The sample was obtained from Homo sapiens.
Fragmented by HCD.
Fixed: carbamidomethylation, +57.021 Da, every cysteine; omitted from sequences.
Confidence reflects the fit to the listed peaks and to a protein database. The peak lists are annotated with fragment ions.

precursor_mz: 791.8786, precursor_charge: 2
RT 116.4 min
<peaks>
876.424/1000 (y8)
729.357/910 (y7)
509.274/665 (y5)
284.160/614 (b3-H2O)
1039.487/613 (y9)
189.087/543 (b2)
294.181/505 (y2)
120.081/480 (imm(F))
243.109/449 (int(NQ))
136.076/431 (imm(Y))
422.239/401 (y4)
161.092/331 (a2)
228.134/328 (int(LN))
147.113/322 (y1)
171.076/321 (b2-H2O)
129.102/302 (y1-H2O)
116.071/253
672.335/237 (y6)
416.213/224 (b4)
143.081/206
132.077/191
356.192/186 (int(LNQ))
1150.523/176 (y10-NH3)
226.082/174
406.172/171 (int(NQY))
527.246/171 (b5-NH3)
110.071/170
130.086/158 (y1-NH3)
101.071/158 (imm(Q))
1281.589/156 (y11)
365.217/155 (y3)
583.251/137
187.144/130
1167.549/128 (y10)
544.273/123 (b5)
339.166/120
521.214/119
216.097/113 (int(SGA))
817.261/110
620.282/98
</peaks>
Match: STLNQYFGYSGAFK [high, 99%]
Modifications: none
Molecular formula: C74H103N17O22
Calculated mass: 1581.7464 Da
Share of listed intensity explained: 86%
Protein: Serotransferrin (TF, P02787)
Protein positions: 199-212
Neutral mass: 1581.743 Da
Order not shown by the fragments: S1-T2